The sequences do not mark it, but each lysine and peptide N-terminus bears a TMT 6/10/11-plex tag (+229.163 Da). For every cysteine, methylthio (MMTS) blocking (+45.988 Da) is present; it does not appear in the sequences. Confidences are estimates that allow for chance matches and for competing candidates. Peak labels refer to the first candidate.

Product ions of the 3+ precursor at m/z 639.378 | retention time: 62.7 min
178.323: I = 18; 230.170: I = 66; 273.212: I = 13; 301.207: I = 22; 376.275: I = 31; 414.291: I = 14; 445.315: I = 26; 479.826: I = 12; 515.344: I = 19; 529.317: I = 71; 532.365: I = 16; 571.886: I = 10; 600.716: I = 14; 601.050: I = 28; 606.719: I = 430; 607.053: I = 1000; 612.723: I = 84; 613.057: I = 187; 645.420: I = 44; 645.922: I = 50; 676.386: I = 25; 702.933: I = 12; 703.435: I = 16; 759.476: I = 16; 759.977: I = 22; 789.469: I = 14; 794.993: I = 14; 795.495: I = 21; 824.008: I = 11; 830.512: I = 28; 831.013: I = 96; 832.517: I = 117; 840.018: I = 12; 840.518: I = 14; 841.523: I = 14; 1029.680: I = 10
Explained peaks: 606.719 = p-H3PO4+++, 529.317 = b3, 230.170 = cleaved tag, 645.922 = y8-H3PO4++ iso1, 645.420 = y8-H3PO4++, 376.275 = y1, 445.315 = y4++, 676.386 = b4, 759.977 = y10-H3PO4++ iso1, 301.207 = b1, 532.365 = y3, 703.435 = y9-H3PO4++ iso1, 759.476 = y10-H3PO4++, 414.291 = b2, 789.469 = b5, 273.212 = a1, 479.826 = y5-H3PO4++, 702.933 = y9-H3PO4++, 1029.680 = y6-H3PO4, 571.886 = y7-H3PO4++
What it could be:
1. ALDFIAS(+79.97)KGVK	99%
Formula: C77[13C]12H150N16[15N]3O24P
Explained intensity: 35%
Cleavages seen: 8 of 10
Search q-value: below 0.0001
Stretches of unproven order: A6-S7, G9-V10

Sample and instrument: The origin of the sample is Mus musculus. The sample: strain: C57BL/6J; material: quadriceps muscle; extract: TiO2 phosphopeptide enrichment (acetyl-lysine flow-through); sex: female; mixed groups: young, aged, aged + Corylin, pooled reference. Digestion enzyme: trypsin. Tandem mass spectra were obtained on Orbitrap Fusion Lumos.